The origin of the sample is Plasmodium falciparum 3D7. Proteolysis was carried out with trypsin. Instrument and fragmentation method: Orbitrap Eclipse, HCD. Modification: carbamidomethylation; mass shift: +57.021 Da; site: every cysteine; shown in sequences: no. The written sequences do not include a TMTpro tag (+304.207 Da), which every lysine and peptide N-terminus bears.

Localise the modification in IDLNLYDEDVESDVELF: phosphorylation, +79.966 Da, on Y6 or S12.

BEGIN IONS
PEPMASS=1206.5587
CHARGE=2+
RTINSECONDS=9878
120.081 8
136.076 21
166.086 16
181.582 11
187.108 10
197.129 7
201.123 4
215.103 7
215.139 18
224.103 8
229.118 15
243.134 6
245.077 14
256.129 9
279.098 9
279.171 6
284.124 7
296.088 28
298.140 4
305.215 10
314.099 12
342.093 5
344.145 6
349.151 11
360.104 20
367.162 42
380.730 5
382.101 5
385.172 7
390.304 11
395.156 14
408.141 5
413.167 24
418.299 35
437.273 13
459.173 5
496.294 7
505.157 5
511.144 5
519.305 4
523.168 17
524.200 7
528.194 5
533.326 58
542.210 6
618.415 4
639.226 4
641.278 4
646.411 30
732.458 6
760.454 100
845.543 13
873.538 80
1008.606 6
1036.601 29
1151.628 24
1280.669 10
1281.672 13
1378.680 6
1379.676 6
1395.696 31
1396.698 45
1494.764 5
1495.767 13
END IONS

A fit to b6 at 1036.601, b7 at 1151.628 and b9 at 1395.696 is obtained with S12 and not with Y6. The site is S12, and the peptide is written IDLNLYDEDVES[+79.9663]DVELF.

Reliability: 99%
Explained peaks:
F immonium 120.081
Y immonium 136.076
y1 166.086
int DV-CO 187.108
int DL-CO 201.123
int DV 215.103
int EL-CO 215.139
int DL 229.118
int EL 243.134
int DE 245.077
int YD 279.098
y2 279.171
tag ion 305.215
int DED-H2O 342.093
int EDV 344.145
int DED 360.104
int S[+79.9663]DV 382.101
a1 390.304
int YDE 408.141
b1 418.299
int DEDV 459.173
int DVES[+79.9663] 511.144
int YDED 523.168
b2 533.326
a3 618.415
b3 646.411
a4 732.458
b4 760.454
a5 845.543
b5 873.538
a6 1008.606
b6 1036.601
b7 1151.628
b8 1280.669
b8 M+1 1281.672
b9-NH3 1378.680
b9-NH3 M+1 1379.676
b9 1395.696
b9 M+1 1396.698
b10 1494.764